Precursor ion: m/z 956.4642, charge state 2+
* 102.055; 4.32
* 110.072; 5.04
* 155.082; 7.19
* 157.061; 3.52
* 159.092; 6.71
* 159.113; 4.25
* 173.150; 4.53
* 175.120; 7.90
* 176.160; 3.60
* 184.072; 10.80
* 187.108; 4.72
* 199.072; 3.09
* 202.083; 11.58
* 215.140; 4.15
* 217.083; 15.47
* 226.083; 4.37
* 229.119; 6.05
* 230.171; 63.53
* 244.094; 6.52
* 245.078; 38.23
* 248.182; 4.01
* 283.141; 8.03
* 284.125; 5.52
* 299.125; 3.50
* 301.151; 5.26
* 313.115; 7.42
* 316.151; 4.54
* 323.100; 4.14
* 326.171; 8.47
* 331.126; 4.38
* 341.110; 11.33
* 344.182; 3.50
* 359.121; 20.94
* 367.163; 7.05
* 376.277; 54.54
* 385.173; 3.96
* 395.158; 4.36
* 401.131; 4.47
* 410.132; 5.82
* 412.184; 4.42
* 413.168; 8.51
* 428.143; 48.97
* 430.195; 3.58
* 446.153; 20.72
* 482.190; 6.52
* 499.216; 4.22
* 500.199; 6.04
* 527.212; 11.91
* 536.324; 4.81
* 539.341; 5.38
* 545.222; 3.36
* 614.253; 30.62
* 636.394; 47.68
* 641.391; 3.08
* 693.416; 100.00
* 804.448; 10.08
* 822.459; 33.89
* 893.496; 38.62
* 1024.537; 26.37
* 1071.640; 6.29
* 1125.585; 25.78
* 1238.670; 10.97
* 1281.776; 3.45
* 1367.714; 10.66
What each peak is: y4 (693.416), whole tag (230.171), y1 (376.277), b4-H2O (428.143), y3 (636.394), y6 (893.496), b2 (245.078), y5 (822.459), y7 (1024.537), y8 (1125.585), b3 (359.121), b4 (446.153), a2 (217.083), b5-H2O (527.212), internal NS (202.083), b3-H2O (341.110), y9 (1238.670), internal NS-H2O (184.072), y10 (1367.714), y5-H2O (804.448), internal ELT-H2O (326.171), internal NSV-H2O (283.141), internal GP (155.082), internal EN (244.094), internal VE (229.119), internal EGP (284.125), y2 (539.341), internal NSV (301.151), internal SV (187.108), internal SVE (316.151), a3 (331.126), internal EN-H2O (226.083), immonium E (102.055), internal SV-CO (159.113), internal LT (215.140), internal ENSV (430.195), internal ELT (344.182), b5 (545.222)
Peptide: DENSVELTMAEGPYK[TMT6plex]
Posterior probability: 0.99
Alternatives: none
Modified residues: a TMT 6/10/11-plex tag on K15; Formula: C79[13C]4H131N18[15N]O30S; Explained intensity: 82%; Bond coverage: 13 of 14; Taxon: Homo sapiens; Precursor neutral mass: 1910.914 Da; Order not fixed by the main ion series: D1-E2

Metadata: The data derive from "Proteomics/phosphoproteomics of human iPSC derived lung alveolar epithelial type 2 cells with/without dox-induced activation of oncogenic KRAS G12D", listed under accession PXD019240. Sample from Homo sapiens. The proteins were cleaved with trypsin. The measurements were made on Q Exactive HF-X. Where isotope peaks gave a fragment's charge, it was converted to its singly charged m/z.